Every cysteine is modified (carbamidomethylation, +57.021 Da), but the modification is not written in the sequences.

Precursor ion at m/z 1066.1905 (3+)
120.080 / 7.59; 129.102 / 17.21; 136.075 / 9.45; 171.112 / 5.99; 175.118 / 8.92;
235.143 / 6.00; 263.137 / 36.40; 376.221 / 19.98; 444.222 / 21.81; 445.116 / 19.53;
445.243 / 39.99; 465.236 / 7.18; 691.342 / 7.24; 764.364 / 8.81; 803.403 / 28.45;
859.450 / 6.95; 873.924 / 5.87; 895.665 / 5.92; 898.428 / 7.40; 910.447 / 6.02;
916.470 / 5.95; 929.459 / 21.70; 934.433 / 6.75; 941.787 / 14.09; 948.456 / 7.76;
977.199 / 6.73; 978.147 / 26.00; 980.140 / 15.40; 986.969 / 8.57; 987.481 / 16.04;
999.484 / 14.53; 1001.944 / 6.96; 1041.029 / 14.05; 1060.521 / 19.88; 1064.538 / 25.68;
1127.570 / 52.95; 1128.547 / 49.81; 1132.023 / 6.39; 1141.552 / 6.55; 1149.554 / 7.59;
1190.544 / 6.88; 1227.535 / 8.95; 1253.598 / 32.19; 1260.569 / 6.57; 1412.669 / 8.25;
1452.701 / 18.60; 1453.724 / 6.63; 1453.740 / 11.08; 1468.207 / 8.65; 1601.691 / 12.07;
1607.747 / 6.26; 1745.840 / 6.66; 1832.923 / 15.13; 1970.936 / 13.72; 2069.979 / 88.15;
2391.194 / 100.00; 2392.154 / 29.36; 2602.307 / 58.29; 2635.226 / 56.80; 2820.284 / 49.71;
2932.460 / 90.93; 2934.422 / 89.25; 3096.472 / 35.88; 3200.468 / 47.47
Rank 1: VYLWEDPNSKLFDHPEVPTPPESASVSR
Probability correct: 90%
Modifications: none
Elemental formula: C145H214N36O46
Theoretical neutral mass: 3195.5513 Da
Precursor mass error: -0.5 ppm
Explained intensity: 42%
Backbone bonds with an ion: 11 of 27
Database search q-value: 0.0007
Protein match: Fatty acid synthase (Fasn, P19096)
Protein's organism: Mus musculus
Precursor neutral mass: 3195.550 Da
Peaks accounted for:
  120.080 F immonium
  136.075 Y immonium
  175.118 y1
  235.143 a2
  263.137 b2
  376.221 b3
  465.236 y9^2+
  691.342 b5
  929.459 y9
  1060.521 precursor-NH3^3+
  1127.570 y11
  1253.598 y23^2+
  1468.207 b26^2+
  1607.747 b13
  1970.936 b16
  2069.979 b17
  2391.194 y22
  2635.226 y24
  2934.422 y26

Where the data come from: Organisms in this study: Homo sapiens and Mus musculus. Experimental condition: method: HCD, Orbitrap MS/MS peak list (MaxQuant). The protein sample was treated with trypsin for digestion. These are deconvoluted peaks, so an ion of higher charge, the precursor included, can appear at its 1+ m/z.